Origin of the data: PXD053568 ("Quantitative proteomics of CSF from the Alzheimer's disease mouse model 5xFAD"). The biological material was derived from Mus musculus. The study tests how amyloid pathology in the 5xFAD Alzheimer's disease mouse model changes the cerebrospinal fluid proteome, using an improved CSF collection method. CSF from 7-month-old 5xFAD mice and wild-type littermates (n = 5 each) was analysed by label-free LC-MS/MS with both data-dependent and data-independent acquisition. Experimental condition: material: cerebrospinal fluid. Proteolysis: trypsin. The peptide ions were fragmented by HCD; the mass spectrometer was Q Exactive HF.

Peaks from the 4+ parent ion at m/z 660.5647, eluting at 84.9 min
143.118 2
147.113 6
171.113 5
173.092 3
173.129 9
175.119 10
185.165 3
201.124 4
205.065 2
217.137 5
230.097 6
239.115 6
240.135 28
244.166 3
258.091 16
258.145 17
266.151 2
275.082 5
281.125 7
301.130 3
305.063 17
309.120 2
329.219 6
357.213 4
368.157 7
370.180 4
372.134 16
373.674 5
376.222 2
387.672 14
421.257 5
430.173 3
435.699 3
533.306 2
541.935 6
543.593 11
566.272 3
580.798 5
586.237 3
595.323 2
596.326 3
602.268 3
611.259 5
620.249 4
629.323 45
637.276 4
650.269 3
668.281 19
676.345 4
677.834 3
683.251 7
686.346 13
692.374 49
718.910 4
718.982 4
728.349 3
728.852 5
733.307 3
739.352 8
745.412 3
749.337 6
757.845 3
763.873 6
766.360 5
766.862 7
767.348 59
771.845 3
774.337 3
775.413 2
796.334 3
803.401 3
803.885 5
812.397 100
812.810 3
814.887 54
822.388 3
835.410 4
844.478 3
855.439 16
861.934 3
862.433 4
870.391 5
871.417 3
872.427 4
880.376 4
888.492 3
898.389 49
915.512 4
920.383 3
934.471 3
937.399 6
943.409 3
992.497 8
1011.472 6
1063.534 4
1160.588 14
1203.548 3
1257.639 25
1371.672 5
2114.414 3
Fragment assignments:
175.119: y(1) +R
595.323: y(5)
692.374: y(6) +P
855.439: y(7) +Y
992.497: y(8) +H
1063.534: y(9) +A
1160.588: y(10) +P
580.798: y(10)(2+)
1257.639: y(11) +P
629.323: y(11)(2+)
1371.672: y(12) +N
686.346: y(12)(2+)
766.360: y(13)(2+) +C[+57.0215]
814.887: y(14)(2+) +P
543.593: y(14)(3+)
239.115: b(2) +TH
368.157: b(3) +E
611.259: b(5) +GW
668.281: b(6) +G
767.348: b(7) +V
898.389: b(8) +M
1011.472: b(9) +L
677.834: y(12)-NH3(2+)
757.845: y(13)-NH3(2+)
650.269: b(6)-H2O
749.337: b(7)-H2O
880.376: b(8)-H2O
739.352: a(7)
870.391: a(8)
143.118: internal-GL-CO
171.113: internal-GL
173.129: internal-LS-CO
201.124: internal-LS
230.097: internal-PC[+57.0215]-CO
240.135: internal-GLS-H2O
258.091: internal-PC[+57.0215]
258.145: internal-GLS
266.151: internal-PPA
275.082: internal-C[+57.0215]N
301.130: internal-HY
372.134: internal-PC[+57.0215]N
430.173: internal-EGWG
566.272: internal-PPAHY
637.276: internal-PC[+57.0215]NPPA
766.862: y(13)(2+) isotope
Suggested sequence: THEGWGVMLPC[+57.0215]NPPAHYPGLSYR - 99%
Modifications: carbamidomethylation on C11 | Formula: C119H171N33O32S2 | Backbone bonds with an ion: 17 of 22 | From protein: Contactin-2 (Cntn2, Q61330) | Protein positions: 147-169 | Organism: Mus musculus